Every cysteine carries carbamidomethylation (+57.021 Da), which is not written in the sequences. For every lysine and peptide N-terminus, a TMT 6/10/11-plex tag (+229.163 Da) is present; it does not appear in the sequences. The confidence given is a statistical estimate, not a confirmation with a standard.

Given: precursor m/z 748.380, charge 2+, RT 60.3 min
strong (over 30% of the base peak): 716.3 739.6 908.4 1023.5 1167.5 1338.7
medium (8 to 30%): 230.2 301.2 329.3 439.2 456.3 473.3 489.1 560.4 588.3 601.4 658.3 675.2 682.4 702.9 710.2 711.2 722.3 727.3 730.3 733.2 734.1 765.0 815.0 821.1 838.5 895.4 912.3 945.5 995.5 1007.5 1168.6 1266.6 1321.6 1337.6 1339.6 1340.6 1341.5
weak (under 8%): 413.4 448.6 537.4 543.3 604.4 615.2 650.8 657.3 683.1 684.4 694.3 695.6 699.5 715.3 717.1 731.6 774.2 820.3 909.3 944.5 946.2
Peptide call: VCVSYGQPSNR
Assignment confidence: very strong
PTMs: only the fixed ones; Formula: C60[13C]4H103N18[15N]O20S; Theoretical neutral mass: 1494.7452 Da; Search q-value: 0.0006; Protein match: Methyltransferase type 11 domain-containing protein (PAPYR_6439, A0ABQ8UF84); Organism: Paratrimastix pyriformis; Neutral mass: 1494.745 Da
Ions assigned:
1023.5 → b7
1167.5 → y10
739.6 → precursor-H2O++
908.4 → y8
473.3 → y4
489.1 → b2
1007.5 → y9
456.3 → y4-NH3
329.3 → b1
838.5 → b5
675.2 → b4
658.3 → y6
895.4 → b6
588.3 → b3
1321.6 → b10
560.4 → a3
301.2 → a1
1168.6 → y10 iso1
601.4 → y5
995.5 → a7
820.3 → b5-H2O
909.3 → y8 iso1
657.3 → b4-H2O

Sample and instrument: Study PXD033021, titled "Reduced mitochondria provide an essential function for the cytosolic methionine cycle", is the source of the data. Sample species: Paratrimastix pyriformis. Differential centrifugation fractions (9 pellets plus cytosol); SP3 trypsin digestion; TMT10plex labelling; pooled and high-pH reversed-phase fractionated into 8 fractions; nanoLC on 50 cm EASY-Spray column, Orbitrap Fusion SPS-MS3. Conditions of this sample: material: cells; tmt channels: differential centrifugation subcellular fractions (LOPIT). Digested with trypsin. Measured on Orbitrap Fusion (CID). Fragments were measured at unit resolution, so match them within 0.5 m/z.